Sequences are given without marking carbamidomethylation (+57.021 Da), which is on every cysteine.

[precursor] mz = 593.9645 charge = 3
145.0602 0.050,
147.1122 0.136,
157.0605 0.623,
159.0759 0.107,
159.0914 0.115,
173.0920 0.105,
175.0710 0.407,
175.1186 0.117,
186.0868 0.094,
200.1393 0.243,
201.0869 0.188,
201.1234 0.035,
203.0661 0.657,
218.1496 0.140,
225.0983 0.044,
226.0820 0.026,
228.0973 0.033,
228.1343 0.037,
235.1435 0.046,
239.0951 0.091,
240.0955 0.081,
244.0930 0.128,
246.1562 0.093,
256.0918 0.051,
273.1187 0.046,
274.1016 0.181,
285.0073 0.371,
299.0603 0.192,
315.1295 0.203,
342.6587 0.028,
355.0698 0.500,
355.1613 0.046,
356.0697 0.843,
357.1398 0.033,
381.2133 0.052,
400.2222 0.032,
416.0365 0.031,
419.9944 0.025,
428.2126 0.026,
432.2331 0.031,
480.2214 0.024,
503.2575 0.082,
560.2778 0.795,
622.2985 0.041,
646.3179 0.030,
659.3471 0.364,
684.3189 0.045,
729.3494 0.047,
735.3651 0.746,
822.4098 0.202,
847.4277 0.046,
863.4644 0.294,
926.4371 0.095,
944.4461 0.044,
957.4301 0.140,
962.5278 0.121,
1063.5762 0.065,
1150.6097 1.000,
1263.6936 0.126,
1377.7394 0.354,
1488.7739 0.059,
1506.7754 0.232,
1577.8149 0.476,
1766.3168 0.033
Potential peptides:
* SDAENISTVKPEQYAK: 99%
Mods: none
Elemental formula: C76H122N20O29
Protein: 1-phosphatidylinositol-5-phosphate 4-kinase (ppk-2, Q9BL73)
Position in protein: 375-390
Neutral mass: 1778.872 Da
Order taken from the database: S1-D2, P11-Q13
What each peak is:
ion	m/z
y1	147.1122
y2	218.1496
y3	381.2133
y6	735.3651
y7	863.4644
y7++	432.2331
y8	962.5278
y9	1063.5762
y10	1150.6097
y11	1263.6936
y12	1377.7394
y13	1506.7754
y14	1577.8149
b2	203.0661
b3	274.1016
y2-H2O	200.1393
y2-NH3	201.1234
y13-H2O	1488.7739
b3-H2O	256.0918
a2	175.0710
int. AE-CO	173.0920
int. AE	201.0869
int. EN-H2O	226.0820
int. NI	228.1343
int. EN	244.0930
int. AEN	315.1295
int. PEQ	355.1613
int. AENI	428.2126

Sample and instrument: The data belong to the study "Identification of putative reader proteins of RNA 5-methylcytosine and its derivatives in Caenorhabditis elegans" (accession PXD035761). This one is from Caenorhabditis elegans. Conditions of this sample: material: whole worm lysate, RNA bait pulldown; time: gravid adult; medium: NGM plates with E. coli HB101. Proteins were digested with trypsin. The mass spectrometer was Q Exactive. Fragment peaks have been charge-reduced to 1+ wherever their charge could be determined.